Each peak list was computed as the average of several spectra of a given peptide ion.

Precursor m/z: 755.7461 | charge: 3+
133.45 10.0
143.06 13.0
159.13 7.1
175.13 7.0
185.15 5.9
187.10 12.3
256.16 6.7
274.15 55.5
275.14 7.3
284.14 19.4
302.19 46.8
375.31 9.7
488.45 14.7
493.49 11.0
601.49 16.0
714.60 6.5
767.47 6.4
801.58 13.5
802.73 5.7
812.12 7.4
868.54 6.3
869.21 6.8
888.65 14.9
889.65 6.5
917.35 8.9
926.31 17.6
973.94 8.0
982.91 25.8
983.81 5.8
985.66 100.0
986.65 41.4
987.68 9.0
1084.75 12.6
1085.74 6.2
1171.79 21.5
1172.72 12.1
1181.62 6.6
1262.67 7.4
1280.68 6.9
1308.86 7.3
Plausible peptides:
1. DWLDLSLNHSVPSSLLILSR | 99%
Mods: none | Molecular formula: C102H165N27O31 | Matched intensity: 86% | Order not shown by the fragments: D1-W2, S6-N8, L18-S19
Peak labels:
133.45 10.0 <n/a>
143.06 13.0 <n/a>
159.13 7.1 <immonium W>
175.13 7.0 <y1>
185.15 5.9 <n/a>
187.10 12.3 <n/a>
256.16 6.7 <n/a>
274.15 55.5 <a2>
275.14 7.3 <n/a>
284.14 19.4 <b2-H2O>
302.19 46.8 <b2>
375.31 9.7 <y3>
488.45 14.7 <y4>
493.49 11.0 <y9++>
601.49 16.0 <y5>
714.60 6.5 <y6>
767.47 6.4 <b14-H2O++>
801.58 13.5 <y7>
802.73 5.7 <y7 M+1>
812.12 7.4 <y15++>
868.54 6.3 <y16++>
869.21 6.8 <n/a>
888.65 14.9 <y8>
889.65 6.5 <n/a>
917.35 8.9 <y17-H2O++>
926.31 17.6 <y17++>
973.94 8.0 <y18-H2O++ or y18-NH3++>
982.91 25.8 <y18++>
983.81 5.8 <n/a>
985.66 100.0 <y9>
986.65 41.4 <y9 M+1>
987.68 9.0 <n/a>
1084.75 12.6 <y10>
1085.74 6.2 <y10 M+1>
1171.79 21.5 <y11>
1172.72 12.1 <y11 M+1>
1181.62 6.6 <b10>
1262.67 7.4 <b11-H2O>
1280.68 6.9 <b11>
1308.86 7.3 <y12>

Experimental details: The biological material was derived from Zea mays. The peptide ions were fragmented by HCD. Fragment tolerance: 0.5 m/z.